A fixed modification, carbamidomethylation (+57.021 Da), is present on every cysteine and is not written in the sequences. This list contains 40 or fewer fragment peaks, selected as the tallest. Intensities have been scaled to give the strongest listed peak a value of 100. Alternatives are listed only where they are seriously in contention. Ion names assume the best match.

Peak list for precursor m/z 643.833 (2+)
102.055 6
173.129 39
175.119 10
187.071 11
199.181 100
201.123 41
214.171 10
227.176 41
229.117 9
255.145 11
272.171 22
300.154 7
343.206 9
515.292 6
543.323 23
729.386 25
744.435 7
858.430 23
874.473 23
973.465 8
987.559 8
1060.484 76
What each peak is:
* 199.181 = a_2
* 1060.484 = y_10
* 227.176 = b_2
* 201.123 = internal-LS
* 173.129 = internal-LS-CO
* 729.386 = y_7
* 543.323 = y_5
* 858.430 = y_8
* 272.171 = y_2
* 187.071 = internal-EG
* 255.145 = y_2-NH3
* 175.119 = y_1
* 343.206 = y_3
* 973.465 = y_9
* 102.055 = imm. E
Suggested sequence: ILSDEGETVAPR
Posterior probability: 0.99
Modified residues: none
Molecular formula: C54H91N15O21
Monoisotopic mass: 1285.6514 Da
Share of listed intensity explained: 86%
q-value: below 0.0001
Neutral mass: 1285.651 Da

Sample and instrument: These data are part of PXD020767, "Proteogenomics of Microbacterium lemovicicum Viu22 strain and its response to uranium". The analysed material came from Microbacterium sp. LEw-1055. Recorded for this sample: strain: Viu22. Protein digestion was performed with trypsin. Which instrument? Q Exactive HF.